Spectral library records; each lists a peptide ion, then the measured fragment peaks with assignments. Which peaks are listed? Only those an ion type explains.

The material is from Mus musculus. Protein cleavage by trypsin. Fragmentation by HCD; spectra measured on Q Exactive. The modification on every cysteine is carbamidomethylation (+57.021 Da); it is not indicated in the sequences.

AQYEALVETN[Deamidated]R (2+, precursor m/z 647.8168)
(102.055,4) E immonium;
(136.075,25) Y immonium;
(158.092,4) y(1)-NH3;
(172.107,7) a(2);
(175.118,37) y(1);
(183.076,56) b(2)-NH3;
(185.128,4) internal AL;
(200.102,100) b(2);
(201.086,6) internal EA;
(265.117,13) internal YE-CO;
(275.101,5) internal YE-H2O;
(293.112,21) internal YE;
(314.170,4) internal EAL;
(363.165,13) b(3);
(364.149,18) internal YEA;
(391.192,13) y(3);
(475.181,10) b(4)-NH3;
(477.233,4) internal YEAL;
(492.208,4) b(4);
(520.234,24) y(4);
(603.292,5) y(10)-H2O²⁺;
(619.303,36) y(5);
(732.387,33) y(6);
(803.424,58) y(7);
(914.454,6) y(8)-H2O;
(932.466,42) y(8);
(1095.531,93) y(9);
(1206.564,6) y(10)-NH3
How sure: firm

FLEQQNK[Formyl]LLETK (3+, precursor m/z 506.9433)
(120.080,100) F immonium;
(129.102,40) y(1)-H2O;
(130.086,17) y(1)-NH3;
(147.112,33) y(1);
(199.180,11) internal LL-CO;
(215.138,12) internal LE-CO;
(227.174,11) internal LL;
(230.149,14) y(2)-H2O;
(233.164,64) a(2);
(240.097,28) internal EQ-H2O;
(243.133,17) internal LE;
(248.160,75) y(2);
(258.108,11) internal EQ;
(261.159,35) b(2);
(271.139,9) internal NK[Formyl];
(359.191,46) y(3)-H2O;
(377.202,26) y(3);
(390.201,12) b(3);
(490.286,61) y(4);
(518.260,10) b(4);
(603.369,42) y(5);
(646.322,10) b(5);
(759.462,12) y(6)
How sure: good

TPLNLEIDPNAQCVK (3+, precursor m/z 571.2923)
(129.102,100) y(1)-H2O;
(130.086,50) y(1)-NH3;
(147.112,61) y(1);
(171.112,40) a(2);
(325.187,47) internal PLN;
(406.211,50) y(3);
(408.704,70) y(7)²⁺;
(426.234,52) b(4);
(539.319,52) b(5);
(605.307,91) y(5);
(668.360,80) b(6);
(719.349,76) y(6);
(799.372,38) y(7)-NH3;
(816.402,89) y(7);
(896.472,45) b(8)
How sure: firm